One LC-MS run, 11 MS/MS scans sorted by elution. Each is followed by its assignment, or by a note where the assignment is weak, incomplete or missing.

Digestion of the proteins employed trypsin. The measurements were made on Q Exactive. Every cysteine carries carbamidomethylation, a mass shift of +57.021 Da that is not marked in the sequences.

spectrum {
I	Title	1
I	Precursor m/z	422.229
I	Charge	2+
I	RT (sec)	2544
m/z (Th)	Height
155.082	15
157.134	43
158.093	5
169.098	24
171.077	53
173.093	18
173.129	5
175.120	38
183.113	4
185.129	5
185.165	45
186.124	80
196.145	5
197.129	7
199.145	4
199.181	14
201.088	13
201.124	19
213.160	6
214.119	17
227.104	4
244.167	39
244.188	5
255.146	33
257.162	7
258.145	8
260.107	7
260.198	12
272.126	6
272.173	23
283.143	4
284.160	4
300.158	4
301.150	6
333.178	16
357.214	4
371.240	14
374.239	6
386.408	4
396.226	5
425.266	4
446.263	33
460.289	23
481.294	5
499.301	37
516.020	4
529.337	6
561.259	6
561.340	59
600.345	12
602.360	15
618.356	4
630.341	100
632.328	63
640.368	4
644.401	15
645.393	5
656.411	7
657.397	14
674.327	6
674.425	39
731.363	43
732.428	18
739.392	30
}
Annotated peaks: 175.120 (y1 +R) | 272.173 (y2 +P) | 371.240 (y3 +V) | 499.301 (y4 +Q) | 630.341 (y5 +M) | 214.119 (b2 +NV) | 158.093 (y1-NH3) | 255.146 (y2-NH3) | 186.124 (a2)
Ranked matches: {"NVMQVPR": 0.80}

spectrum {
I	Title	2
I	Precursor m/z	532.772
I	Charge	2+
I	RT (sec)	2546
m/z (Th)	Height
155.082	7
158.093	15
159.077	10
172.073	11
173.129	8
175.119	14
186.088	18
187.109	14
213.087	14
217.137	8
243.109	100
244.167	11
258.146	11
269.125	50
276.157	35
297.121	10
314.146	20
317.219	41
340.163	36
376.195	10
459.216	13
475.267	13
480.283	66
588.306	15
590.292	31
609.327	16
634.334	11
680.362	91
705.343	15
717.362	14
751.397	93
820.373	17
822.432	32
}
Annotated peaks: 317.219 (y3 +GLK) | 480.283 (y4 +Y) | 609.327 (y5 +E) | 680.362 (y6 +A) | 751.397 (y7 +A) | 822.432 (y8 +A) | 243.109 (b3 +AGN) | 314.146 (b4 +A) | 297.121 (b4-NH3) | 158.093 (internal NA-CO) | 172.073 (internal GN) | 186.088 (internal NA)
Ranked matches: {"AGNAAAEYGLK": 0.99}
Monoisotopic mass: 1063.5298 Da | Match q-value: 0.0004

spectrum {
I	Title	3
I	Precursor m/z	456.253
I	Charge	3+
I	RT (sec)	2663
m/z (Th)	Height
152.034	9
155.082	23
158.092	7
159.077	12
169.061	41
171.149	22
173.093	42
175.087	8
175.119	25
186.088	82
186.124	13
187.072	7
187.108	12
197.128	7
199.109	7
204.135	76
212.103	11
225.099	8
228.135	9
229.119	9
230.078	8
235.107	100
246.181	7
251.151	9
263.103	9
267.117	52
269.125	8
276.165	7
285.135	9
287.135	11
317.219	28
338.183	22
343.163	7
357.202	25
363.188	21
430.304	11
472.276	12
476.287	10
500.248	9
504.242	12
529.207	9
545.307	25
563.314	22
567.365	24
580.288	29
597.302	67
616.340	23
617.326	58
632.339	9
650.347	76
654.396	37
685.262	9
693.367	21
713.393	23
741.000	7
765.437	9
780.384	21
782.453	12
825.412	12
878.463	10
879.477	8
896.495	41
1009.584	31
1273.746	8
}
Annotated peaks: 204.135 (y2 +GK) | 317.219 (y3 +L) | 430.304 (y4 +L) | 567.365 (y5 +H) | 654.396 (y6 +S) | 782.453 (y7 +Q) | 896.495 (y8 +N) | 1009.584 (y9 +L) | 173.093 (b2 +AT) | 186.124 (y2-H2O) | 187.108 (y2-NH3) | 765.437 (y7-NH3) | 879.477 (y8-NH3) | 155.082 (b2-H2O) | 212.103 (b3-H2O) | 269.125 (internal TGQ-H2O) | 287.135 (internal TGQ) | 338.183 (internal SHL)
Ranked matches: {"ATGQLNQSHLLGK": 0.99}
Monoisotopic mass: 1365.7365 Da | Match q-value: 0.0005

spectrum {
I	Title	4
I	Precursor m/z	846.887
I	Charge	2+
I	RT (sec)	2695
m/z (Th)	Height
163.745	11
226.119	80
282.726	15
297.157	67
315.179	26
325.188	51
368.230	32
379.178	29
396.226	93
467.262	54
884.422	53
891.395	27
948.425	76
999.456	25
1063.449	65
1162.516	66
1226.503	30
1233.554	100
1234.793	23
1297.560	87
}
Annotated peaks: 891.395 (y9) | 948.425 (y10 +G) | 1063.449 (y11 +D) | 1226.503 (y12 +Y) | 1297.560 (y13 +A) | 297.157 (b3 +APQ) | 396.226 (b4 +V) | 467.262 (b5 +A) | 368.230 (a4) | 226.119 (internal PQ) | 325.188 (internal PQV)
Ranked matches: {"APQVAYDGPGTASDGMR": 0.90}
Monoisotopic mass: 1691.7573 Da | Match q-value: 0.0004

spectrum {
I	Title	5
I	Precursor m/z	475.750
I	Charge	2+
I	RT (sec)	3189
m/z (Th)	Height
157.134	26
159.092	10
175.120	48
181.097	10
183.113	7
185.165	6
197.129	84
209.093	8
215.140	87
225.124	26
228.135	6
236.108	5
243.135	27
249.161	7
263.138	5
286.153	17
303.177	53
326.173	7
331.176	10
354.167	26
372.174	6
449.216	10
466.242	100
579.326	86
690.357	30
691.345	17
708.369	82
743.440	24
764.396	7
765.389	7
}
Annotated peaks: 175.120 (y1 +R) | 466.242 (y4 +AGY) | 579.326 (y5 +L) | 708.369 (y6 +E) | 243.135 (b2 +EL) | 372.174 (b3 +E) | 449.216 (y4-NH3) | 690.357 (y6-H2O) | 691.345 (y6-NH3) | 225.124 (b2-H2O) | 354.167 (b3-H2O) | 215.140 (a2)
Ranked matches: {"ELELAGYR": 0.80}

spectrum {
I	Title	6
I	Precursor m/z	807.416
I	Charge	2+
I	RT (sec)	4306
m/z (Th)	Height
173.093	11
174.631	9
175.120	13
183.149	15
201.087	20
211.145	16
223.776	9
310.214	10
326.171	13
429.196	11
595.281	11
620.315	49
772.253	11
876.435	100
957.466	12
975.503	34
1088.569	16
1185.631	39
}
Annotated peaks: 175.120 (y1 +R) | 620.315 (y5) | 876.435 (y8 +GAQ) | 975.503 (y9 +V) | 1088.569 (y10 +L) | 1185.631 (y11 +P) | 201.087 (b2 +AE) | 429.196 (b4 +ID) | 173.093 (a2) | 183.149 (internal PL-CO) | 211.145 (internal PL) | 310.214 (internal PLV) | 326.171 (internal IDP)
Ranked matches: {"AEIDPLVGAQPYQGR": 0.99}
Monoisotopic mass: 1612.8209 Da | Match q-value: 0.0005

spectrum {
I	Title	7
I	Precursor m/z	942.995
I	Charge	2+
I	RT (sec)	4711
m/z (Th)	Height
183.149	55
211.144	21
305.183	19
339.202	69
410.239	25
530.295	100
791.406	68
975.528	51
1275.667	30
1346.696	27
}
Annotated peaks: 305.183 (y3 +TGK) | 530.295 (y5 +PQ) | 791.406 (y7 +FN) | 975.528 (y9 +AI) | 1275.667 (y12 +SNV) | 1346.696 (y13 +A) | 183.149 (internal PI-CO) | 211.144 (internal PI) | 339.202 (internal PIQ) | 410.239 (internal APIQ)
Ranked matches: {"EAPIQASNVAIFNPQTGK": 0.90}
Monoisotopic mass: 1883.9741 Da | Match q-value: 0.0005

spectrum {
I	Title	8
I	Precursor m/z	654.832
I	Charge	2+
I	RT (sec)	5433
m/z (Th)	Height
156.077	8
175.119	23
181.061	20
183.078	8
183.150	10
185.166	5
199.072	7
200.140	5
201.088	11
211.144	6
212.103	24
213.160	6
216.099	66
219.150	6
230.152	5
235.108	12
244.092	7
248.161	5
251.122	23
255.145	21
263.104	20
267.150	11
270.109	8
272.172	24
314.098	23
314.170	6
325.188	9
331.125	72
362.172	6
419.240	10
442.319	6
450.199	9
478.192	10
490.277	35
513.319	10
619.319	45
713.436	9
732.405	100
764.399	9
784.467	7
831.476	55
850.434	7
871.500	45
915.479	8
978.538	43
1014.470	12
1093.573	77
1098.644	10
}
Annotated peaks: 175.119 (y1 +R) | 272.172 (y2 +P) | 419.240 (y3 +F) | 490.277 (y4 +A) | 619.319 (y5 +E) | 732.405 (y6 +I) | 831.476 (y7 +V) | 978.538 (y8 +F) | 1093.573 (y9 +D) | 216.099 (b2 +SQ) | 331.125 (b3 +D) | 478.192 (b4 +F) | 255.145 (y2-NH3) | 199.072 (b2-NH3) | 314.098 (b3-NH3) | 450.199 (a4) | 183.078 (internal EA-H2O) | 185.166 (internal VI-CO) | 201.088 (internal EA) | 213.160 (internal VI) | 235.108 (internal DF-CO) | 244.092 (internal QD) | 263.104 (internal DF) | 314.170 (internal IEA) | 362.172 (internal DFV)
Ranked matches: {"SQDFVIEAFPR": 0.99}
Monoisotopic mass: 1307.6510 Da | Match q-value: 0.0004

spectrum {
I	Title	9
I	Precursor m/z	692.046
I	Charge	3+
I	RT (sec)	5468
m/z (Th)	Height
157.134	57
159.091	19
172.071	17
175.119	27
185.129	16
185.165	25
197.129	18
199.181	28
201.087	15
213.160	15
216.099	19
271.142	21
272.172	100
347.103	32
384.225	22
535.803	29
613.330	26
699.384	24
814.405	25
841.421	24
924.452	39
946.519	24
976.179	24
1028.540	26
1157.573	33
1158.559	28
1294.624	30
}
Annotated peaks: 175.119 (y1 +R) | 272.172 (y2 +P) | 699.384 (y6) | 814.405 (y7 +D) | 1028.540 (y9 +TI) | 1157.573 (y10 +E) | 1294.624 (y11 +H) | 185.129 (b2 +LA) | 157.134 (a2) | 172.071 (internal GN) | 185.165 (internal VL-CO) | 201.087 (internal AE) | 213.160 (internal VL) | 271.142 (internal GNV) | 384.225 (internal GNVL)
Ranked matches: {"LAGNVLLVHETIDQVAEPR": 0.90}
Monoisotopic mass: 2073.1219 Da | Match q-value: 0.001

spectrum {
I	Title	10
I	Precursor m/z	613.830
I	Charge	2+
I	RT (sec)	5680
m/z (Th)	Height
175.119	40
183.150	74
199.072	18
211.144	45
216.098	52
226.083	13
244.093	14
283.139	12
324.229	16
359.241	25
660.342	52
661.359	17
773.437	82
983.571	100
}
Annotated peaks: 175.119 (y1 +R) | 359.241 (y3 +AI) | 660.342 (y5 +WD) | 773.437 (y6 +I) | 983.571 (y8 +PI) | 244.093 (b2 +NE) | 226.083 (b2-H2O) | 216.098 (a2) | 183.150 (internal PI-CO) | 211.144 (internal PI) | 324.229 (internal PII)
Ranked matches: {"NEPIIWDAIR": 0.99}
Monoisotopic mass: 1225.6455 Da | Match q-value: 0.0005

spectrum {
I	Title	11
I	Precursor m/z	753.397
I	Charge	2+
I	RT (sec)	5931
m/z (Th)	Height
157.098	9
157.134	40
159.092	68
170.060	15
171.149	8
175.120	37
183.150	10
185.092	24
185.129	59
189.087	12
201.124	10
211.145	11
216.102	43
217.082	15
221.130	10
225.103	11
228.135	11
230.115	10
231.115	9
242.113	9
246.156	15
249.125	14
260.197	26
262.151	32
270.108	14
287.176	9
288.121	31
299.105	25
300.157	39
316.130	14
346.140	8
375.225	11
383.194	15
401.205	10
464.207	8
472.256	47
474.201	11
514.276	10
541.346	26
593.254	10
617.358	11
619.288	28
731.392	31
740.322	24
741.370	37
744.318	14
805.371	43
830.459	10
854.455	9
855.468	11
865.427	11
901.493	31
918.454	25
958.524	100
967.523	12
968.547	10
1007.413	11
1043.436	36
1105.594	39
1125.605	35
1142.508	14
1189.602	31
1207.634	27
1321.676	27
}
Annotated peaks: 260.197 (y2 +IK) | 375.225 (y3 +D) | 617.358 (y5 +LE) | 731.392 (y6 +N) | 958.524 (y9 +GGI) | 1105.594 (y10 +F) | 1321.676 (y12 +DT) | 185.129 (b2 +IA) | 300.157 (b3 +D) | 401.205 (b4 +T) | 383.194 (b4-H2O) | 157.134 (a2) | 228.135 (internal GGI) | 270.108 (internal ADT-H2O) | 288.121 (internal ADT)
Ranked matches: {"IADTFGGINLEDIK": 0.99}
Monoisotopic mass: 1504.7773 Da | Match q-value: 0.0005